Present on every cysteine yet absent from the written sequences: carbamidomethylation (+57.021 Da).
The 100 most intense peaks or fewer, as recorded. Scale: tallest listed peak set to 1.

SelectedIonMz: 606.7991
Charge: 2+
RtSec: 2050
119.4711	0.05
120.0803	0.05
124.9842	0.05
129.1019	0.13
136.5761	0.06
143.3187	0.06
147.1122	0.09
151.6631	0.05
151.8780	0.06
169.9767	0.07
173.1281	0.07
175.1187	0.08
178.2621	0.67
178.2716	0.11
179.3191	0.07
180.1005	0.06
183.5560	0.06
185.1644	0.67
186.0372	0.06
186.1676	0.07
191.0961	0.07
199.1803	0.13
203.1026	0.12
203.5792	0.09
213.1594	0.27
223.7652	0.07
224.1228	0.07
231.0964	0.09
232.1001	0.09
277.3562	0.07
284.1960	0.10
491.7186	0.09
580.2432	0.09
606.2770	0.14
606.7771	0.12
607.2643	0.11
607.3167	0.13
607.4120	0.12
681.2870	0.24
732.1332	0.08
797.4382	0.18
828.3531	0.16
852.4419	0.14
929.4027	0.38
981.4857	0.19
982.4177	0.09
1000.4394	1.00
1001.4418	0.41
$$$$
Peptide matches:
#1 VIATFTCSGEK [almost certain]
Precursor mass error: -1.6 ppm
Intensity explained: 51%
Cleavages seen: 6 of 10
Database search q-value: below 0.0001
Protein: 4-trimethylaminobutyraldehyde dehydrogenase (A0A096NWR4)
Observed mass: 1211.584 Da
Residues whose order the peaks leave open: V1-I2, C7-E10
Assignments: y1 147.1122; y5 580.2432; y6 681.2870; y7 828.3531; y8 929.4027; y9 1000.4394; b2 213.1594; b3 284.1960; y1-H2O 129.1019; y9-H2O 2+ 491.7186; a2 185.1644; immonium F 120.0803; a2 M+1 186.1676; y9 M+1 1001.4418

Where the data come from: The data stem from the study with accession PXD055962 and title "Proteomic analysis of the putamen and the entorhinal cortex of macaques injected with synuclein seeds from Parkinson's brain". Experimental condition: organism: Papio (baboon). Peptides were produced with trypsin as the protease. Instrument and fragmentation method: Orbitrap Fusion Lumos, HCD.